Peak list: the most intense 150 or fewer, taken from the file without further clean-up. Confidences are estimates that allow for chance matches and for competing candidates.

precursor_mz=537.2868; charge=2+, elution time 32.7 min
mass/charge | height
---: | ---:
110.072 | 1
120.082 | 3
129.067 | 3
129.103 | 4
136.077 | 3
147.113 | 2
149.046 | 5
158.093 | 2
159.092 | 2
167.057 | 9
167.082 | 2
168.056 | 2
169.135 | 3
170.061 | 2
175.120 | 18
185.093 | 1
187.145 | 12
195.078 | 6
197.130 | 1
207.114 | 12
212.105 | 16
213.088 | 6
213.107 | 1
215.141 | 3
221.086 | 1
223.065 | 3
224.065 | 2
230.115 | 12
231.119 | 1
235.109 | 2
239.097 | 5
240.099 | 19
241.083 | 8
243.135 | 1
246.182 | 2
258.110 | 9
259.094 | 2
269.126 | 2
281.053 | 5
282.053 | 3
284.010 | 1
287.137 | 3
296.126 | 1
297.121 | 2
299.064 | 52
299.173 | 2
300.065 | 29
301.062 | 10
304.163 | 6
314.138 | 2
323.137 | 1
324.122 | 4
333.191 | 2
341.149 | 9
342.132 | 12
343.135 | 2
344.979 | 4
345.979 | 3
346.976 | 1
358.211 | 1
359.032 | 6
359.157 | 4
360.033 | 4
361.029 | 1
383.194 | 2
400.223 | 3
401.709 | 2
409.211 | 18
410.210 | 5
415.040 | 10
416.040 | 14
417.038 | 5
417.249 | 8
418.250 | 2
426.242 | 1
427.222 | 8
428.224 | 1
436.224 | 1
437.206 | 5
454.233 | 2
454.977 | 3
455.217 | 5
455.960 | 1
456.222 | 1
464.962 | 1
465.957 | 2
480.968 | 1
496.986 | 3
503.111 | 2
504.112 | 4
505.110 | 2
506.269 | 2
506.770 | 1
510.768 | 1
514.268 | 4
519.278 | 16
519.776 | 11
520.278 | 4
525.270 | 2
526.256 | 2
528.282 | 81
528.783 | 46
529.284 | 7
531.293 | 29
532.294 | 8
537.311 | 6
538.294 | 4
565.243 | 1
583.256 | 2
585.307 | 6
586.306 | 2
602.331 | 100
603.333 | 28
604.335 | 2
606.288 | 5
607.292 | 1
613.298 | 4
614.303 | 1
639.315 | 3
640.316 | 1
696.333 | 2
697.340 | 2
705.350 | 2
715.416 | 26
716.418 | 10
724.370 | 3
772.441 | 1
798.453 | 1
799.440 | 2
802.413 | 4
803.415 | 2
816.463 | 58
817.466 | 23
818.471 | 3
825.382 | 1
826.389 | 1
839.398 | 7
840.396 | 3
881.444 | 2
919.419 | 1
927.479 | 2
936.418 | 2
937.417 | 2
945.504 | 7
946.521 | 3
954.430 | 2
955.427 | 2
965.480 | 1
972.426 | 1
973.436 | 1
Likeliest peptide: QETIANLER, 0.80; or QETLANLER, 0.20
Neutral mass: 1072.559 Da
Fragment ions for the leading candidate: 158.093 -> y1-NH3, 175.120 -> y1, 187.145 -> int TI-CO, 197.130 -> int TI-H2O, 215.141 -> int TI, 230.115 -> a2, 231.119 -> a2 isotope, 240.099 -> b2-H2O, 241.083 -> b2-NH3, 243.135 -> int LE, 258.110 -> b2, 287.137 -> y2-NH3, 299.173 -> int IAN, 304.163 -> y2, 341.149 -> b3-H2O, 342.132 -> b3-NH3, 343.135 -> b3-NH3 isotope, 358.211 -> y6²⁺, 359.157 -> b3, 400.223 -> y3-NH3, 417.249 -> y3, 418.250 -> y3 isotope, 454.233 -> b4-H2O, 455.217 -> b4-NH3, 456.222 -> b4-NH3 isotope, 514.268 -> y4-NH3, 525.270 -> b5-H2O, 526.256 -> b5-NH3, 528.282 -> p-H2O²⁺, 528.783 -> p-H2O²⁺ isotope, 529.284 -> p-H2O²⁺ 2nd isotope, 531.293 -> y4, 532.294 -> y4 isotope, 585.307 -> y5-NH3, 586.306 -> y5-NH3 isotope, 602.331 -> y5, 603.333 -> y5 isotope, 604.335 -> y5 2nd isotope, 639.315 -> b6-H2O, 640.316 -> b6-H2O isotope, 715.416 -> y6, 716.418 -> y6 isotope, 798.453 -> y7-H2O, 799.440 -> y7-NH3, 816.463 -> y7, 817.466 -> y7 isotope, 818.471 -> y7 2nd isotope, 881.444 -> b8-H2O, 945.504 -> y8

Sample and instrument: Species of origin: Homo sapiens. Ions fragmented via HCD.